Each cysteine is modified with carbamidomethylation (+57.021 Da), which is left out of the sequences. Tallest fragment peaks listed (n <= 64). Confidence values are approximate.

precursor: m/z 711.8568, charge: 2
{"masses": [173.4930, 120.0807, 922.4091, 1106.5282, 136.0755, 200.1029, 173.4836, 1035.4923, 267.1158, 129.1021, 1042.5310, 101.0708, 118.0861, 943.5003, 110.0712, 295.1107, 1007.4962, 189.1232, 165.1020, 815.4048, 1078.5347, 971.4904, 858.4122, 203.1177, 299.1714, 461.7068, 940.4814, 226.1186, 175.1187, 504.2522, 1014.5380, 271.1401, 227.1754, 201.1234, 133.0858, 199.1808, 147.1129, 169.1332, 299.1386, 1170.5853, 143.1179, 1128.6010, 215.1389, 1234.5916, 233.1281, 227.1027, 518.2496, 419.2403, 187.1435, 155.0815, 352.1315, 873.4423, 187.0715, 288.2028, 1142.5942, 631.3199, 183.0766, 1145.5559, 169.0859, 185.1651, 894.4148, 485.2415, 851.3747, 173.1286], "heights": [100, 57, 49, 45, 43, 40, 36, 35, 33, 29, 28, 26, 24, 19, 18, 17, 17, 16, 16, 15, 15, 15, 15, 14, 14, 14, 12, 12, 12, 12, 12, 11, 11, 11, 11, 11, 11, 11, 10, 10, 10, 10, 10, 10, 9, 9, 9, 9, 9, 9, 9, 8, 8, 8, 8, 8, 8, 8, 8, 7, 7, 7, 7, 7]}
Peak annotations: 118.0861 [y1]; 189.1232 [y2]; 1128.6010 [y11]; 295.1107 [b2]; 352.1315 [b3]; 851.3747 [b7]; 922.4091 [b8]; 461.7068 [b8^2]; 1035.4923 [b9]; 518.2496 [b9^2]; 1106.5282 [b10]; 1234.5916 [b11]; 299.1714 [y3-H2O]; 940.4814 [y9-H2O]; 858.4122 [b8-CH4SO]; 971.4904 [b9-CH4SO]; 1042.5310 [b10-CH4SO]; 1170.5853 [b11-CH4SO]; 267.1158 [a2]; 894.4148 [a8]; 1007.4962 [a9]; 1078.5347 [a10]; 271.1401 [int AQA]; 101.0708 [immonium Q]; 120.0807 [immonium F]
Proposed sequence: M(ox)FGIDRDAIAQAV, very strong, 99%
Calculated mass: 1421.6973 Da; Share of listed intensity explained: 46%; Bonds covered: 8 of 12; Organism: Homo sapiens; Measured neutral mass: 1421.699 Da; Peptide ends: one end was not made by the enzyme; Order taken from the database: M1-F2, I4-D7

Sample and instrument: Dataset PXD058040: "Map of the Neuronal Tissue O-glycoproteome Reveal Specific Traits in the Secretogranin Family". Derived from Homo sapiens. Conditions of this sample: strain: SH-SY5Y; material: conditioned culture medium (secretome); genotype: wild type; medium: serum-free RPMI. Proteolysis: trypsin. The fragmentation method was HCD, and the measurements were made on Orbitrap Fusion.